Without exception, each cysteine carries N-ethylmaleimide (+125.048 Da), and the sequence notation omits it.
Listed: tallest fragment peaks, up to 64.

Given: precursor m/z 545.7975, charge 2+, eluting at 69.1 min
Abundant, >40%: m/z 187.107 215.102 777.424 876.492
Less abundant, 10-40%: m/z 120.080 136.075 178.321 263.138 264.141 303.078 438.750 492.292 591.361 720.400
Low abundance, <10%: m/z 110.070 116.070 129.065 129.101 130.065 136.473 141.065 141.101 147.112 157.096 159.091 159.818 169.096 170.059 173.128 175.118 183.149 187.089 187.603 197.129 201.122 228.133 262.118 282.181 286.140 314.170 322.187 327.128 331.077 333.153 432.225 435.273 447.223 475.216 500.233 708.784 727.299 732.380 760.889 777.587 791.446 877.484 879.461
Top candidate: DVVGEVGLFR
Match probability: 99%
Mods: none
Calculated monoisotopic mass: 1089.5819 Da
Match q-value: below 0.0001
Stretches of unproven order: D1-V2
Marked peaks:
| m/z | ion |
|---|---|
| 777.424 | y7 |
| 187.107 | a2 |
| 876.492 | y8 |
| 215.102 | b2 |
| 492.292 | y4 |
| 591.361 | y5 |
| 120.080 | imm(F) |
| 720.400 | y6 |
| 438.750 | y8^2 |
| 314.170 | b3 |
| 322.187 | y2 |
| 175.118 | y1 |
| 286.140 | internal-VGE |
| 500.233 | b5 |
| 435.273 | y3 |
| 157.096 | internal-VG |
| 129.101 | internal-VG-CO |

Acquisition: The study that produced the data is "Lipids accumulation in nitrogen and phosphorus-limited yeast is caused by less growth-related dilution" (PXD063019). The study's record names Yarrowia lipolytica and Rhodotorula toruloides. Experimental condition: strain: IFO0880; material: cells; method: label-free data-dependent acquisition, Orbitrap Fusion Lumos. The sample was digested using trypsin. Fragmentation technique: HCD.